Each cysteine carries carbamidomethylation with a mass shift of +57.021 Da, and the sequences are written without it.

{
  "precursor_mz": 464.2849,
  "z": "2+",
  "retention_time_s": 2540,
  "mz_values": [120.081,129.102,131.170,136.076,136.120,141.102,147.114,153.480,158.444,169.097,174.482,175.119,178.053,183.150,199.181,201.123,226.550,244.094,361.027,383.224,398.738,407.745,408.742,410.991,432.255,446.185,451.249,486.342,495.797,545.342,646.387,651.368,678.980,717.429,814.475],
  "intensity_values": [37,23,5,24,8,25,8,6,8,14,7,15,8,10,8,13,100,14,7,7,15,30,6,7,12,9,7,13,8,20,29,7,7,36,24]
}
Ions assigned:
- 175.119: y1+
- 432.255: y4+
- 545.342: y5+
- 646.387: y6+
- 717.429: y7+
- 814.475: y8+
- 407.745: y8++
- 383.224: b4+
- 398.738: y8-H2O++
- 183.150: a2+
Call: IPATLGLSR
Certainty: 0.99
Other contenders: nothing close
Chemical formula: C41H74N12O12; Share of listed intensity explained: 34%; Bond coverage: 6 of 8; Precursor neutral mass: 926.555 Da

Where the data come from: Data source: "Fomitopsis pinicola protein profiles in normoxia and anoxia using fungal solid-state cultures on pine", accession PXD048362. The biological source of the sample is Fomitopsis pinicola. The protease used was trypsin. Spectra were acquired on Orbitrap Exploris 480.